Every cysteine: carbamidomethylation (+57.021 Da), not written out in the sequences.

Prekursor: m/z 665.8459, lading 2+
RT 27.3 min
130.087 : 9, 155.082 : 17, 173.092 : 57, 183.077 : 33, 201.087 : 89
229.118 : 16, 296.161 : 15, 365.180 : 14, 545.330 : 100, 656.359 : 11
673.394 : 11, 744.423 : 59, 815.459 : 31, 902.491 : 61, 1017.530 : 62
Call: EALDSAAQPSTLK, near certain
Modifications: none | Elemental formula: C56H95N15O22 | Precursor error: -0.3 ppm | Share of listed intensity explained: 95% | Bond coverage: 7 of 12
Interpreted peaks:
- 545.330: y5
- 673.394: y6
- 744.423: y7
- 815.459: y8
- 902.491: y9
- 1017.530: y10
- 201.087: b2
- 130.087: y1-NH3
- 656.359: y6-NH3
- 183.077: b2-H2O
- 296.161: b3-H2O
- 173.092: a2
- 229.118: internal LD

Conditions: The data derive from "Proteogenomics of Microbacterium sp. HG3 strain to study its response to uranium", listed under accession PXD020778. The sample was taken from Microbacterium sp. Experimental condition: strain: HG3. Digested with trypsin. MS/MS acquired on Q Exactive HF.